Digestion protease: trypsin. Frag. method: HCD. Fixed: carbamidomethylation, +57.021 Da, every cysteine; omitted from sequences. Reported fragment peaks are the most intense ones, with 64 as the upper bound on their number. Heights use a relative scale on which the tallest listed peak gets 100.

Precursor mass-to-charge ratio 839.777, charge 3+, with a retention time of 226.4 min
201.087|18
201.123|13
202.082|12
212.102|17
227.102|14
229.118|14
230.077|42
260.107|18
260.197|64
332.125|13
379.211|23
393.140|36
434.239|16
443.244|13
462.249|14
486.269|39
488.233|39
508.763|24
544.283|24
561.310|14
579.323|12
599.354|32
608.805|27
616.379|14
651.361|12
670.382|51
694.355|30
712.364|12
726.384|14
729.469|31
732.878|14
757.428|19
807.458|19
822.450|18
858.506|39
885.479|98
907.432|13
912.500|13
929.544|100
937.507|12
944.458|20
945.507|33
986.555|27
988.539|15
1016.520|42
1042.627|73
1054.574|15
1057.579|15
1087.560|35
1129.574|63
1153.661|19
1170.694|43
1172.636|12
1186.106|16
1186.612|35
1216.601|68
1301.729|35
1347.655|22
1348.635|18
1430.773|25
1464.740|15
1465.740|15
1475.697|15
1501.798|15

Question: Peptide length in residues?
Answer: 22 amino acid residues.

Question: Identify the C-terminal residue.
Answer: Residue: lysine (K).

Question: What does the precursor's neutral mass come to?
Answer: Computed: 2516.309 Da. Method: (m/z − 1.00728) × 3.

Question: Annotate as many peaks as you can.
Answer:
* 260.197 = y2+
* 616.379 = y5+
* 729.469 = y6+
* 858.506 = y7+
* 929.544 = y8+
* 1042.627 = y9+
* 1170.694 = y10+
* 1301.729 = y11+
* 651.361 = y11++
* 1430.773 = y12+
* 1501.798 = y13+
* 486.269 = b4+
* 599.354 = b5+
* 670.382 = b6+
* 757.428 = b7+
* 379.211 = b7++
* 885.479 = b8+
* 443.244 = b8++
* 1016.520 = b9+
* 508.763 = b9++
* 1087.560 = b10+
* 544.283 = b10++
* 1216.601 = b11+
* 608.805 = b11++
* 1347.655 = b12+
* 1475.697 = b13+
* 1129.574 = b20++
* 1186.106 = b21++
* 1153.661 = y10-NH3+
* 434.239 = b8-H2O++
* 201.087 = int AE
* 201.123 = int DL-CO
* 229.118 = int DL
* 260.107 = int QM
* 332.125 = int MAE
* 1186.612 = b21++ isotope

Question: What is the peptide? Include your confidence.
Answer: RLTDLASQMAEMQLAELRAEIK
Probability correct: 0.99
Also possible: none in contention

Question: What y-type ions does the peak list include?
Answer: y2, y5, y6, y7, y8, y9, y10, y11, y12 and y13.